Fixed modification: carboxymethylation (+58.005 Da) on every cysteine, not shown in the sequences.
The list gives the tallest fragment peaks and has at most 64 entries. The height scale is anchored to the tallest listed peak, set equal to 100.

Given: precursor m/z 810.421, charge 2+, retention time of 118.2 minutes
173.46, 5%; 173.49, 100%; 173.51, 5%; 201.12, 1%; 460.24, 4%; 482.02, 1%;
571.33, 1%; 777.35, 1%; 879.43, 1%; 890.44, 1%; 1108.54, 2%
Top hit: ILDGLFAICGVPDTK - probable, 90%
Mods: only the fixed ones | Formula: C73H118N16O23S | Calculated mass: 1618.8276 Da | Matched intensity: 7% | Bond coverage: 4 of 14 | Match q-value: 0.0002 | Precursor neutral mass: 1618.827 Da | Residues the ladder does not order: I1-L5, F6-A7, C9-V11, P12-K15
Marked peaks:
173.46, 5% none; 173.49, 100% none; 173.51, 5% none; 201.12, 1% none; 460.24, 4% y4; 482.02, 1% none;
571.33, 1% none; 777.35, 1% y7; 879.43, 1% none; 890.44, 1% y8; 1108.54, 2% y10

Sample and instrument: Derived from Sus scrofa. Sample details: material: vocal fold; treatment: decellularized. The peptides come from proteins digested with trypsin. Data acquired on Orbitrap Fusion.